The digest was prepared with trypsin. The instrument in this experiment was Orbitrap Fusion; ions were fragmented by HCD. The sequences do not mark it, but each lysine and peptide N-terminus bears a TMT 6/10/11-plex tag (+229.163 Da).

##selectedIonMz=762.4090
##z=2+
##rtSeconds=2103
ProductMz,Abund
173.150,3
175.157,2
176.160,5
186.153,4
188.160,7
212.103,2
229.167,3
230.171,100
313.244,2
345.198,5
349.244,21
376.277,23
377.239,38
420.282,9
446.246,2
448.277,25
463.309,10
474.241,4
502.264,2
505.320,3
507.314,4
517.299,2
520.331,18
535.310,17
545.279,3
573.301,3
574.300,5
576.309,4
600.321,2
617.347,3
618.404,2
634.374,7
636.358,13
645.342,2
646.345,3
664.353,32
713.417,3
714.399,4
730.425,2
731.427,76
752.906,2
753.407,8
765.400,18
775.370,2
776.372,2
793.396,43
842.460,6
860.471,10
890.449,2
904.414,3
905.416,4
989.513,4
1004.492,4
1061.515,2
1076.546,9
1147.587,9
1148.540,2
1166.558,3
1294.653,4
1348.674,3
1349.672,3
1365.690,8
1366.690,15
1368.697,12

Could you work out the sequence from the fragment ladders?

The precursor m/z of 762.4090 at charge 2+ translates to a neutral mass of 1522.803 Da.

From a start of water plus a proton (19.018), the y ions read from the C-terminal end:
y1 376.277: +357.259 = K(+229.16)
y2 463.309: +87.032 = S
y3 520.331: +57.022 = G
y4 634.374: +114.043 = N
y5 731.427: +97.053 = P
y6 860.471: +129.044 = E
y7 989.513: +129.042 = E
y8 1076.546: +87.033 = S
y9 1147.587: +71.041 = A
Delta mass, final y ion to intact peptide (MH+): 376.22 = F with the terminal +229.16

The b ladder begins at 1.007 (a proton) and is read from the N-terminus:
b1 377.239: +376.232 = F with the terminal +229.16
b2 448.277: +71.038 = A
b3 535.310: +87.033 = S
b4 664.353: +129.043 = E
b5 793.396: +129.043 = E
b6 890.449: +97.053 = P
b7 1004.492: +114.043 = N
b8 1061.515: +57.023 = G
b9 1148.540: +87.025 = S
Interval from the last b ion to the full peptide (MH+ less H2O): 357.26 = K(+229.16)

The peptide FASEEPNGSK is the match, with a theoretical mass of 1522.803 Da.

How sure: secure
Explained peaks:
intact tag 230.171
y5 731.427
b5 793.396
b1 377.239
b4 664.353
b2 448.277
y1 376.277
a1 349.244
a5 765.400
y3 520.331
b3 535.310
a4 636.358
y6 860.471
y2 463.309
y8 1076.546
y9 1147.587
a2 420.282
precursor-H2O^2 753.407
y4 634.374
y6-H2O 842.460
y9^2 574.300
y7 989.513
y5-NH3 714.399
a3 507.314
b7 1004.492
b4-H2O 646.345
y5-H2O 713.417
y4-NH3 617.347
b8 1061.515
b6 890.449
b3-H2O 517.299
b9 1148.540
internal PN 212.103
Probable second peptide in the scan: DEATEEIEK, charge 2, m/z 761.41; its peaks: b2 474.241, y2 505.320, b3 545.279, y3 618.404, b5 775.370, b6 904.414